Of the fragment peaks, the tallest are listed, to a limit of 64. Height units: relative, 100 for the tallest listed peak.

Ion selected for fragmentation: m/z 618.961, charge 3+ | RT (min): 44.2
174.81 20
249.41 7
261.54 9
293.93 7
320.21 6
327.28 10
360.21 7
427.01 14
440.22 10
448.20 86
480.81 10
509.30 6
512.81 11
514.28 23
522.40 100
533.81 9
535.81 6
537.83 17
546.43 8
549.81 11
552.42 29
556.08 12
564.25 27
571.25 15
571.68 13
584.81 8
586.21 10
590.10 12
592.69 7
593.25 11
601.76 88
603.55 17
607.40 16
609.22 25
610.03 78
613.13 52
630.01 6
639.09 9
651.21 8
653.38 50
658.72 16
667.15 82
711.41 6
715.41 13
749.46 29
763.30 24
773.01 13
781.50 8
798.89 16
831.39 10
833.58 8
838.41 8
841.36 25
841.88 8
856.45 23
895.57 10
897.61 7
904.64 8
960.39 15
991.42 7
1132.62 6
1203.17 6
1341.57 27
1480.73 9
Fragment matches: 261.54 = y4^2+; 327.28 = y5^2+; 448.20 = y12^3+ or y8^2+; 480.81 = b10^2+; 509.30 = b11^2+; 512.81 = y9^2+; 514.28 = b6; 522.40 = y4; 537.83 = b12^2+; 571.25 = y16^3+; 590.10 = y17^3+; 592.69 = b13-18^2+; 601.76 = b13^2+; 613.13 = precursor-18^3+; 651.21 = b8-17; 653.38 = y5; 658.72 = b14-17^2+ or b14-18^2+; 667.15 = b14^2+; 749.46 = y13^2+; 763.30 = b16-18^2+ or y6-18; 781.50 = y6; 798.89 = y14^2+; 831.39 = b9; 838.41 = y7; 841.36 = b17^2+; 895.57 = y8; 960.39 = b10; 1341.57 = y12; 1480.73 = y13-17
Candidate: SGGGVRPGYEGGQMPIHR, probability 0.99
Mods: none
Chemical formula: C78H123N27O24S
Theoretical neutral mass: 1853.8955 Da
Intensity explained: 62%
Bond coverage: 12 of 17
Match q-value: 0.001
From protein: Large ribosomal subunit protein uL15 (rplO, A0A975BHN2)
Residues: 42-59
Measured neutral mass: 1853.861 Da
Residues the ladder does not order: P7-Y9, P15-H17

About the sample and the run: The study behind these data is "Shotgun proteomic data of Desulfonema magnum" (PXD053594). Sample: Desulfonema magnum str. Montpellier. Recorded for this sample: material: cells; medium: succinate; extract: whole-cell lysate, in-solution tryptic digest (shotgun). The peptides come from proteins digested with trypsin. Note that the instrument was Bruker Daltonics amaZon series. Fragments were measured at unit resolution, so match them within 0.5 m/z.